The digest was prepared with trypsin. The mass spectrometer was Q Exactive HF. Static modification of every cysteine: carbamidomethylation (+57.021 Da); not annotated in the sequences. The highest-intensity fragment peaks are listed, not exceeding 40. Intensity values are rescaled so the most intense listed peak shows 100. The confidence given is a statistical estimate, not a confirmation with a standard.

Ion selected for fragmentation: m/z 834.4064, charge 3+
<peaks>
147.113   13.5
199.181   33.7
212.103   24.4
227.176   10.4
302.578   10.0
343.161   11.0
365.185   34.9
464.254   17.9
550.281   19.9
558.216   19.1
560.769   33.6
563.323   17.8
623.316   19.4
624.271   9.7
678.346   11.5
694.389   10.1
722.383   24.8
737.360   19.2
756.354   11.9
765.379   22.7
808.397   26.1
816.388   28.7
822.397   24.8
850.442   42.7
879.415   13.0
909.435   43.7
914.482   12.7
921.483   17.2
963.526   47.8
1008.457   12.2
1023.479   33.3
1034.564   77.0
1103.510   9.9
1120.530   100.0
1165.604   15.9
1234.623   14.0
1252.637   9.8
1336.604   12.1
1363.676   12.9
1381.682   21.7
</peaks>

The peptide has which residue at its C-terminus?
The residue is lysine (K).

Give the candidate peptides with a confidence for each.
LISGDHVGALAMSEPNSGSDVVSMK, 99%

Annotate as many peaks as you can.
[(1120.53, "y11"), (1034.56, "b11"), (963.53, "b10"), (909.44, "y9"), (850.44, "b9"), (365.19, "y3"), (199.18, "a2"), (560.77, "y11++"), (1023.48, "y10"), (822.40, "y8"), (722.38, "b7"), (212.10, "internal PN"), (765.38, "y7"), (1381.68, "b14"), (623.32, "b6"), (558.22, "internal PNSGSD"), (464.25, "y4"), (563.32, "y5"), (1165.60, "b12"), (1234.62, "b13-H2O"), (147.11, "y1"), (1363.68, "b14-H2O"), (1336.60, "y13"), (678.35, "y6"), (227.18, "b2"), (694.39, "a7"), (1103.51, "y11-NH3"), (1252.64, "b13")]

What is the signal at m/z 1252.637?
m/z 1252.637 is due to b13, that is, the first 13 residues (LISGDHVGALAMS), charge 1+.

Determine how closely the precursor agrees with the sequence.
Theory gives m/z 834.4052; the error is then +1.4 ppm.

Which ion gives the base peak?
m/z 1120.530 is assigned as y11, that is, the last 11 residues (PNSGSDVVSMK), charge 1+.

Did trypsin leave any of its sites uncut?
None present.